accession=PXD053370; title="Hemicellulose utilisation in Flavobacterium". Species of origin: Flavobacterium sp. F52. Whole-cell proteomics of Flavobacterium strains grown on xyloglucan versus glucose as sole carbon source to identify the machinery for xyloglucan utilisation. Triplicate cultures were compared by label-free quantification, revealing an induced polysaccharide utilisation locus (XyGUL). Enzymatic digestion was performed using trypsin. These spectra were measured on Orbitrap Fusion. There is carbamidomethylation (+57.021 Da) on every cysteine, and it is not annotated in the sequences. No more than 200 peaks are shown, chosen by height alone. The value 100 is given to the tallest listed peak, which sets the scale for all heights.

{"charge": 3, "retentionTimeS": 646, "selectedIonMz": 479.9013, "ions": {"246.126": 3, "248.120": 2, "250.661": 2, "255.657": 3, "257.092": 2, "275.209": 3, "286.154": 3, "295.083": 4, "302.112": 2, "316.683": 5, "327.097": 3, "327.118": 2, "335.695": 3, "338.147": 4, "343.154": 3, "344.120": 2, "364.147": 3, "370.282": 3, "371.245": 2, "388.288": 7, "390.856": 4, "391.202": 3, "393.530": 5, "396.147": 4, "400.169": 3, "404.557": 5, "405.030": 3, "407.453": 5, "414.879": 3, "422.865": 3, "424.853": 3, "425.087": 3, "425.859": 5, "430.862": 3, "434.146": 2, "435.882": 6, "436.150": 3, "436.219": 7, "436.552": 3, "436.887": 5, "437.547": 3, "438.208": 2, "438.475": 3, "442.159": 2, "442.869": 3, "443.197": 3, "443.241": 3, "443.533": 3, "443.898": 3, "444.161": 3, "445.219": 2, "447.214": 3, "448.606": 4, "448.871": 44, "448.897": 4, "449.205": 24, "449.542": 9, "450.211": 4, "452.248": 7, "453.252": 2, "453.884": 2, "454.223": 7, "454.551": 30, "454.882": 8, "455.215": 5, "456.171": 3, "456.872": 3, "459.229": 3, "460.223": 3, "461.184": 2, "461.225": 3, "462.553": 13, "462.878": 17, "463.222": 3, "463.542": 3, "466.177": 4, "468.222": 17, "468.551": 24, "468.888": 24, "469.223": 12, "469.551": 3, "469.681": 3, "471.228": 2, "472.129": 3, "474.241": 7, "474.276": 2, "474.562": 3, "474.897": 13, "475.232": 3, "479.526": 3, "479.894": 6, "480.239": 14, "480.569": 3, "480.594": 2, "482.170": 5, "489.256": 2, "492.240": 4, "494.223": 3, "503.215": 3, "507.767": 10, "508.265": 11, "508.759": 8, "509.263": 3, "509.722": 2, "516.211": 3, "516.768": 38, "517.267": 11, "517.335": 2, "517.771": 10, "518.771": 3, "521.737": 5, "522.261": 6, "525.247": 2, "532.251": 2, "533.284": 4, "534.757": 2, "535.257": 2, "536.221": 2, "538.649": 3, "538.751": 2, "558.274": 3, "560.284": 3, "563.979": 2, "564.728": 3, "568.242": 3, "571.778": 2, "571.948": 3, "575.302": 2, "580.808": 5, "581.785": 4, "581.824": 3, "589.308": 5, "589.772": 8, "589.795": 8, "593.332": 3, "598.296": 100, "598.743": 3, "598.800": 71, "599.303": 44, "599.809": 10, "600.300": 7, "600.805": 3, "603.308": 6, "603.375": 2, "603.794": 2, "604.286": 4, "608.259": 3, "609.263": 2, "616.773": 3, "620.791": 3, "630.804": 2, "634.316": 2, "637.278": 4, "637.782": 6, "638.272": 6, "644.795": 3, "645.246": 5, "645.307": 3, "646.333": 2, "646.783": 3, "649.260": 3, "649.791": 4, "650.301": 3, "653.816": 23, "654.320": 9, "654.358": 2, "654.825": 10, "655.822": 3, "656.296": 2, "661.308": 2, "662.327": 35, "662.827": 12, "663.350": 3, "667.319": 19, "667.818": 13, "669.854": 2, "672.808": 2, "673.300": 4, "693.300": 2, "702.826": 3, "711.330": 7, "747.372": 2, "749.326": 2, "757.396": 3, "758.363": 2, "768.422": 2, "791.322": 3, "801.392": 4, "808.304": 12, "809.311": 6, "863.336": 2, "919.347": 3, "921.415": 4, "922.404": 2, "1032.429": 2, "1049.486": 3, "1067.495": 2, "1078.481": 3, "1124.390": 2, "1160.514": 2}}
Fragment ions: 275.21 is y2 +KK, 388.29 is y3 +I, 517.34 is y4 +E, 316.68 is y5²⁺ +D, 452.25 is y7²⁺ +RD, 516.77 is y8²⁺ +E, 598.30 is y9²⁺ +Y, 662.33 is y10²⁺ +Q, 461.18 is b7²⁺, 370.28 is y3-H2O, 250.66 is y4-NH3²⁺, 443.24 is y7-H2O²⁺, 507.77 is y8-H2O²⁺, 589.80 is y9-NH3²⁺, 653.82 is y10-NH3²⁺, 673.30 is b5-H2O, 637.78 is b10-NH3²⁺, 508.27 is y8-H2O²⁺ iso1, 517.27 is y8²⁺ iso1, 517.77 is y8²⁺ iso2, 598.80 is y9²⁺ iso1, 599.30 is y9²⁺ iso2, 599.81 is y9²⁺ iso3, 654.32 is y10-NH3²⁺ iso1, 654.83 is y10-NH3²⁺ iso2, 662.83 is y10²⁺ iso1
Best candidate: NQYERDDEIKK
How sure: 99%
PTMs: none
Formula: C60H96N18O23
Theoretical neutral mass: 1436.6896 Da
Precursor error: -5.2 ppm
Explained intensity: 36%
Bonds covered: 8 of 10
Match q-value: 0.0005
Neutral mass: 1436.682 Da
Order taken from the database: R5-D6